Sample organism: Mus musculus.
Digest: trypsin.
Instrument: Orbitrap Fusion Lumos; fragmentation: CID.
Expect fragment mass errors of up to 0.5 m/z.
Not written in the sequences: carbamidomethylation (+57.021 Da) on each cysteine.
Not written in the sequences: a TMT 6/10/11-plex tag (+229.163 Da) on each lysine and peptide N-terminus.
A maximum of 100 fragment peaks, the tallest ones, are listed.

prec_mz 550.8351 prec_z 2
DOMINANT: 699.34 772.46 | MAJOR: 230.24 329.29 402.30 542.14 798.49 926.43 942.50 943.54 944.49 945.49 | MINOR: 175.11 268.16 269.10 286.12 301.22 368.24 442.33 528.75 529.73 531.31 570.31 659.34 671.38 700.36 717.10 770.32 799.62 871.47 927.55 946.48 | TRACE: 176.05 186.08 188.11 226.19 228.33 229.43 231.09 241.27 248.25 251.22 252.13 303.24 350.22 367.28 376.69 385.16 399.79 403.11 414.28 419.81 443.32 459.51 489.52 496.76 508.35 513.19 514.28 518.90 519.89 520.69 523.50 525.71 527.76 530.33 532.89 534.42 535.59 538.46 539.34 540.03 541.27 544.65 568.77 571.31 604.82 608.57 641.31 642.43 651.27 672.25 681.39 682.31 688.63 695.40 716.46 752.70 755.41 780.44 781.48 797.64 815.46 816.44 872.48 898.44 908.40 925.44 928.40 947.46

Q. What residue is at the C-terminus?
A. R = arginine.

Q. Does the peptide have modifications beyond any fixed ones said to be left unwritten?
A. No, there is none to report.

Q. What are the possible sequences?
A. VLQEVQR [very strong, 99%]

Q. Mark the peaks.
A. {"175.11": "y1", "303.24": "y2", "402.30": "y3", "531.31": "y4", "659.34": "y5", "772.46": "y6", "329.29": "b1", "442.33": "b2", "570.31": "b3", "699.34": "b4", "798.49": "b5", "926.43": "b6", "286.12": "y2-NH3", "514.28": "y4-NH3", "641.31": "y5-H2O", "780.44": "b5-H2O", "301.22": "a1", "414.28": "a2", "671.38": "a4", "542.14": "precursor-H2O++", "403.11": "y3 iso1", "443.32": "b2 iso1", "571.31": "b3 iso1", "700.36": "b4 iso1", "799.62": "b5 iso1", "927.55": "b6 iso1"}